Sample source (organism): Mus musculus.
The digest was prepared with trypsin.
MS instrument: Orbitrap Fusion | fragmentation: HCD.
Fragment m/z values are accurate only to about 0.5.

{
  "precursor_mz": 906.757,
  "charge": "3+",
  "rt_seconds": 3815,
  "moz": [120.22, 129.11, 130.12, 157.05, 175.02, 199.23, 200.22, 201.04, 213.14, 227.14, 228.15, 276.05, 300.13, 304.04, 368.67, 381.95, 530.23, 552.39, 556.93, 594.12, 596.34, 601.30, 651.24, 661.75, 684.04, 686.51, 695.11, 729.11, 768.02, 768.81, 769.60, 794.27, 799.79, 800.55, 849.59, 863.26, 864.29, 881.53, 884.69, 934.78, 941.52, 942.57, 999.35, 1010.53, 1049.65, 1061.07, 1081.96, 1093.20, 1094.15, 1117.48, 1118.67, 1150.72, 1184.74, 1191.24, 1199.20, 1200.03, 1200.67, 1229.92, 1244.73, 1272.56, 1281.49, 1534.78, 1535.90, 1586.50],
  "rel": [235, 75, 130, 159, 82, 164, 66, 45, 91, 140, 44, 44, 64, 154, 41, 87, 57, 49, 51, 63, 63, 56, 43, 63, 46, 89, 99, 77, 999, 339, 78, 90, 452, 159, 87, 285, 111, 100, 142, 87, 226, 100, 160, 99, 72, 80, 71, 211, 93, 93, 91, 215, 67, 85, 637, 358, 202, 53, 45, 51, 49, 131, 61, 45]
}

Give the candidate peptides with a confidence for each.
SSFPDSTEAFDPRKPDPYELYEK (almost certain)

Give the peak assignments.
768.02 [y12++] | 1199.20 [y20++] | 799.79 [y20+++] | 120.22 [immonium F] | 941.52 [y7] | 1150.72 [y19++] | 1093.20 [y18++] | 999.35 [y16++] | 157.05 [b2-H2O] | 304.04 [b3-H2O] | 1534.78 [y12] | 130.12 [y1-NH3] | 942.57 [y7 13C] | 1010.53 [b18-H2O++] | 934.78 [y15++] | 175.02 [b2] | 729.11 [y18+++] | 129.11 [y1-H2O] | 1049.65 [y17++] | 1535.90 [y12 13C] | 1272.56 [y21++] | 1281.49 [b12] | 552.39 [y4] | 276.05 [y2]